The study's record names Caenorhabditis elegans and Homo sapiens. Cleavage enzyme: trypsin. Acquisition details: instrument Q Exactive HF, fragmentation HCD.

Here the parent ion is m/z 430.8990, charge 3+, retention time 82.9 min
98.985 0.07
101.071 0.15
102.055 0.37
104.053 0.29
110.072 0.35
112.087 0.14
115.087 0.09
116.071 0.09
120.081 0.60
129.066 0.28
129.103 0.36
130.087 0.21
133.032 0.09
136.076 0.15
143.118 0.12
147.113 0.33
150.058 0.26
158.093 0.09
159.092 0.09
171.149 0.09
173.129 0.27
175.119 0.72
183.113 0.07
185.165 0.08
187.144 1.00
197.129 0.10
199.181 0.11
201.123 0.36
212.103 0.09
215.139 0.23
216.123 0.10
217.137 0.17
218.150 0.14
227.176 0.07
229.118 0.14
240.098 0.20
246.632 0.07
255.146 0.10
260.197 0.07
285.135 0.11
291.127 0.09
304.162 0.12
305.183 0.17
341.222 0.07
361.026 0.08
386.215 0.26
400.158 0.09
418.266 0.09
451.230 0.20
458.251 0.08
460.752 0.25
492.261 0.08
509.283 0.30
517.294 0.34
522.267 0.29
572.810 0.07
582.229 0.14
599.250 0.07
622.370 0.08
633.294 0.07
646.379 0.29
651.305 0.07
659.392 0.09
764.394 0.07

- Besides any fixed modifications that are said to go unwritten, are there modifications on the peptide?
  No, none to report.

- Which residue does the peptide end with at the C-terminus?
  R, that is, arginine.

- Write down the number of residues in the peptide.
  Residue count: 10.

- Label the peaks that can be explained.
  175.119 → y(1)
120.081 → imm(F)
102.055 → a(1)
517.294 → y(8)²⁺
509.283 → b(4)-H2O
522.267 → y(4)
460.752 → y(7)²⁺
240.098 → b(2)-H2O
451.230 → y(3)
101.071 → imm(Q)
112.087 → imm(R-NH3)
304.162 → y(2)
255.146 → b(4)-H2O²⁺
158.093 → y(1)-NH3
622.370 → b(5)-H2O
764.394 → y(6)
572.810 → y(9)-NH3²⁺
651.305 → y(5)
633.294 → y(5)-H2O

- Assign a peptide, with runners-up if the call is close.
  EQLRLEAFER (very high)